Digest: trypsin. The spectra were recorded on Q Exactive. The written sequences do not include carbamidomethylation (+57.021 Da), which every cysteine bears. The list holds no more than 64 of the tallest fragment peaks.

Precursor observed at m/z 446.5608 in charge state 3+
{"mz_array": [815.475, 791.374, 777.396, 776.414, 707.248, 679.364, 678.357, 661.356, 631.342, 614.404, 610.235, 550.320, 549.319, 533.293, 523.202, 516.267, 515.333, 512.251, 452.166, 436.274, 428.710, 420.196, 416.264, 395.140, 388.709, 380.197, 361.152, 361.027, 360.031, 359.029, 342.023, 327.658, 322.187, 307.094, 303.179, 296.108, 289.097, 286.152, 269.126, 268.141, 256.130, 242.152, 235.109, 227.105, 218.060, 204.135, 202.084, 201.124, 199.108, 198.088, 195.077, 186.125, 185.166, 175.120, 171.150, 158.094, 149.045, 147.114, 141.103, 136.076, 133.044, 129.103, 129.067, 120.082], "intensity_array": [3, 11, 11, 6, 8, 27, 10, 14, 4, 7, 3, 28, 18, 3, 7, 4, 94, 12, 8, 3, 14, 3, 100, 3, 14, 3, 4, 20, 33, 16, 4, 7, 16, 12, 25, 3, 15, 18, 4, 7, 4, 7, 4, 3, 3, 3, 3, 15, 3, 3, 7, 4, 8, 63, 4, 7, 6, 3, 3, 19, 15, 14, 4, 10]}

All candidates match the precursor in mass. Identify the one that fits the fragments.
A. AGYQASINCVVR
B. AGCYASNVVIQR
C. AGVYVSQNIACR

Candidate B: AGCYASNVVIQR.

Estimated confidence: 0.99
Ions assigned: y(1) = 175.120, y(2) = 303.179, y(3) = 416.264, y(4) = 515.333, y(5) = 614.404, y(7) = 815.475, b(2) = 129.067, b(3) = 289.097, b(4) = 452.166, b(5) = 523.202, b(6) = 610.235, y(1)-NH3 = 158.094, y(2)-NH3 = 286.152, b(7)-NH3 = 707.248, internal-SN = 202.084, internal-GC = 218.060, internal-YA = 235.109, internal-IQ = 242.152, internal-CYA = 395.140, immonium C(cam) = 133.044, immonium Y = 136.076